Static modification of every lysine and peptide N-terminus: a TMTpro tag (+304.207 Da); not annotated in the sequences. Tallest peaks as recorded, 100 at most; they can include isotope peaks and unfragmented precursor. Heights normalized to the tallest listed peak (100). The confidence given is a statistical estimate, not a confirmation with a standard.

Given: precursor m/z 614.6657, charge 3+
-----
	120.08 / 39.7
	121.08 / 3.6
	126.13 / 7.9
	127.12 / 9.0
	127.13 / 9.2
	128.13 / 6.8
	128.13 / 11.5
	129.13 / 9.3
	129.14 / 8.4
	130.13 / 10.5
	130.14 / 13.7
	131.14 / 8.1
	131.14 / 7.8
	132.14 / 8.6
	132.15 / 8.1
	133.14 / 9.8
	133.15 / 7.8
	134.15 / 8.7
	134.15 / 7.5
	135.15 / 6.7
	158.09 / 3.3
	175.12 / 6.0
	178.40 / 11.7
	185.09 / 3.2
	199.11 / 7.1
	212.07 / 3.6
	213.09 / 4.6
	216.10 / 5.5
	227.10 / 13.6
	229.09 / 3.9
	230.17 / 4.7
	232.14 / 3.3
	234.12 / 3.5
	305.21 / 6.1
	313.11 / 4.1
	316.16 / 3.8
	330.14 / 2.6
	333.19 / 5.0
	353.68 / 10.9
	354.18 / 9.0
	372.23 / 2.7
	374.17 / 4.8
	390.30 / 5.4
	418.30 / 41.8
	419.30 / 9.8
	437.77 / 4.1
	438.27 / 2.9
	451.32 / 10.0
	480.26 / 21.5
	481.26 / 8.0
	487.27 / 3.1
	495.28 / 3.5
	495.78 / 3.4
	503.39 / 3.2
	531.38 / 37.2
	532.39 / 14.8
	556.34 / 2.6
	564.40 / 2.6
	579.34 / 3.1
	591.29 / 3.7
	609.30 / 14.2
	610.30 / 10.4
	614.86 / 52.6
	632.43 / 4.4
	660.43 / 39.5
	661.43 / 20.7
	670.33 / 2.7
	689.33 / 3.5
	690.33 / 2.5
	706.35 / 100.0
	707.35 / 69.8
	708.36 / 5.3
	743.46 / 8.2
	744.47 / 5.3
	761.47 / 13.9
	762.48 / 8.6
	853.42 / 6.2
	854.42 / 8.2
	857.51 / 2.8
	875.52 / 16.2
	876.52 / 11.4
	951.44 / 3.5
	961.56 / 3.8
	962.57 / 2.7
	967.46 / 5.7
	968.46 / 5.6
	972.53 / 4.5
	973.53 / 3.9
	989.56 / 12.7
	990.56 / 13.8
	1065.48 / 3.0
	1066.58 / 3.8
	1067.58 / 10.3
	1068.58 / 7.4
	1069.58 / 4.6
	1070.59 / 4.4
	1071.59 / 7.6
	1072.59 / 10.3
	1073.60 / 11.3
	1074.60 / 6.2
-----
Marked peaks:
- 120.08: imm(F)
- 121.08: imm(F) isotope
- 126.13: tag reporter
- 127.12: tag reporter
- 127.13: tag reporter
- 128.13: tag reporter
- 128.13: tag reporter
- 129.13: tag reporter
- 129.14: tag reporter
- 130.13: tag reporter
- 130.14: tag reporter
- 131.14: tag reporter
- 131.14: tag reporter
- 132.14: tag reporter
- 132.15: tag reporter
- 133.14: tag reporter
- 133.15: tag reporter
- 134.15: tag reporter
- 134.15: tag reporter
- 135.15: tag reporter
- 158.09: y1-NH3+
- 175.12: y1+
- 199.11: int(PE-CO)
- 216.10: int(TN)
- 227.10: int(PE)
- 229.09: int(NN)
- 232.14: y2+
- 305.21: intact tag
- 316.16: y3-NH3+
- 330.14: int(TNN)
- 333.19: y3+
- 353.68: y6++
- 354.18: y6++ isotope
- 374.17: int(FPE)
- 390.30: a1+
- 418.30: b1+
- 419.30: b1+ isotope
- 480.26: y4+
- 481.26: y4+ isotope
- 503.39: a2+
- 531.38: b2+
- 532.39: b2+ isotope
- 591.29: y5-H2O+
- 609.30: y5+
- 610.30: y5+ isotope
- 632.43: a3+
- 660.43: b3+
- 661.43: b3+ isotope
- 689.33: y6-NH3+
- 690.33: y6-NH3+ isotope
- 706.35: y6+
- 707.35: y6+ isotope
- 708.36: y6+ 2nd isotope
- 743.46: b4-H2O+
- 744.47: b4-H2O+ isotope
- 761.47: b4+
- 762.48: b4+ isotope
- 853.42: y7+
- 857.51: b5-H2O+
- 875.52: b5+
- 876.52: b5+ isotope
- 961.56: a6+
- 962.57: a6+ isotope
- 967.46: y8+
- 968.46: y8+ isotope
- 972.53: b6-NH3+
- 973.53: b6-NH3+ isotope
- 989.56: b6+
- 990.56: b6+ isotope
ID: LLETNNFPEFTGR [good]
Elemental formula: C77[13C]7H129N19[15N]2O25; Theoretical neutral mass: 1840.9644 Da; Precursor mass error: +5.9 ppm; Explained intensity: 80%; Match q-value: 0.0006; Protein: Glutamate synthase [NADH] (GLT1, Q12680); Residues: 1722-1734; Organism: Saccharomyces cerevisiae; Observed mass: 1840.975 Da

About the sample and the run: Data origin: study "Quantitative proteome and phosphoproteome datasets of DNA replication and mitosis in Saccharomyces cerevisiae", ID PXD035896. Taxonomy: Saccharomyces cerevisiae. Sample conditions: strain: W303; material: cells; genotype: wild type; medium: YEPD (yeast extract, peptone, glucose); method: TMT isobaric labelling. Proteins were proteolysed with trypsin. Fragmentation was carried out by HCD.